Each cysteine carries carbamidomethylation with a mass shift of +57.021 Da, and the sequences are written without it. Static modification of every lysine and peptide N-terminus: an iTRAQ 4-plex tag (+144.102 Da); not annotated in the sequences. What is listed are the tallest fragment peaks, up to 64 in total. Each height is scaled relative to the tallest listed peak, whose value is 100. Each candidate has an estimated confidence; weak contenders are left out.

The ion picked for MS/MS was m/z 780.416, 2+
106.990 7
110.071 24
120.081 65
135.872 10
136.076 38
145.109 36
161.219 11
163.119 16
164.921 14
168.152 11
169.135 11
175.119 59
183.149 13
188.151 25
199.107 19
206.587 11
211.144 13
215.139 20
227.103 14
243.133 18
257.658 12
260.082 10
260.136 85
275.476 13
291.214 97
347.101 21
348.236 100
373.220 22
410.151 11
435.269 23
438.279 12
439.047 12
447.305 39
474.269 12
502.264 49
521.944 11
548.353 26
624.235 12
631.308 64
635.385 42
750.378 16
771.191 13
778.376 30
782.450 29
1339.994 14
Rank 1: DLEEFFSTVGK
Certainty: secure, 99%
Modified residues: only the fixed ones
Chemical formula: C66[13C]6H110N14[15N]2O22
Intensity explained: 62%
Backbone bonds with an ion: 10 of 10
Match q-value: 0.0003
Organism: Mus musculus
Peaks accounted for:
* 348.24 = y2
* 291.21 = y1
* 260.14 = b1
* 120.08 = F immonium
* 631.31 = b4
* 502.26 = b3
* 635.39 = y5
* 447.31 = y3
* 145.11 = whole tag
* 778.38 = b5
* 782.45 = y6
* 548.35 = y4
* 373.22 = b2
* 215.14 = int LE-CO
* 243.13 = int LE
* 750.38 = a5
* 474.27 = a3

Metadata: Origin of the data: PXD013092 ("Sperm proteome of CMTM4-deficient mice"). The sample was obtained from Mus musculus. Conditions of this sample: material: sperm; itraq mix: Cmtm4 knockout and wild type. Digestion: trypsin. Instrument for these spectra: Q Exactive.